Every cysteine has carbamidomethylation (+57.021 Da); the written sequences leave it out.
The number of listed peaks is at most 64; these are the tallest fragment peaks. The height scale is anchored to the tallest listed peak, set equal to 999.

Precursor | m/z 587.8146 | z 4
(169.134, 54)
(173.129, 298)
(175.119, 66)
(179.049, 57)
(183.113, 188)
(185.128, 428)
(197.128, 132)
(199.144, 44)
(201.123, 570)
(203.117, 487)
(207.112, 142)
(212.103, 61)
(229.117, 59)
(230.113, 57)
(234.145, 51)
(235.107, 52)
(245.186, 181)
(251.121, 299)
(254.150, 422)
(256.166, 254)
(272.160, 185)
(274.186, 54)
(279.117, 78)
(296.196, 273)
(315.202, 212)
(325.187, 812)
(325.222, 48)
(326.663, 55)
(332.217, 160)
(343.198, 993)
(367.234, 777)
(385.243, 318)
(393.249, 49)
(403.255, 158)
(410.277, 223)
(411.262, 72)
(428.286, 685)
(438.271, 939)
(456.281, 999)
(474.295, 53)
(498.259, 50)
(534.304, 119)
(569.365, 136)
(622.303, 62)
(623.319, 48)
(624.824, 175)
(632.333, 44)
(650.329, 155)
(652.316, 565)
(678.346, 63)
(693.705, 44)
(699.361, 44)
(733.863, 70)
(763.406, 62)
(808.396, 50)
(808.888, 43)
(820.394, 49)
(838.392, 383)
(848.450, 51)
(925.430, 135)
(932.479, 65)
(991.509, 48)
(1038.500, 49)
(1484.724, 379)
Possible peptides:
1. LSAPVQLSDKIGTICLPAHGDR, highly likely
Modifications: only the fixed ones
Monoisotopic mass: 2347.2318 Da
Matched intensity: 18%
Neutral mass: 2347.229 Da
Peak labels: 173.129 a2 | 175.119 y1 | 183.113 b2-H2O | 201.123 b2 | 254.150 b3-H2O | 272.160 b3 | 326.663 y6²⁺ | 652.316 y6 | 925.430 y8 | 932.479 y17-NH3²⁺

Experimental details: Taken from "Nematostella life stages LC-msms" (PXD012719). The sample analysed here came from Nematostella vectensis. Proteins were cut into peptides with trypsin. Data were collected on Q Exactive. Charge deconvolution was applied to those fragments whose charge was readable.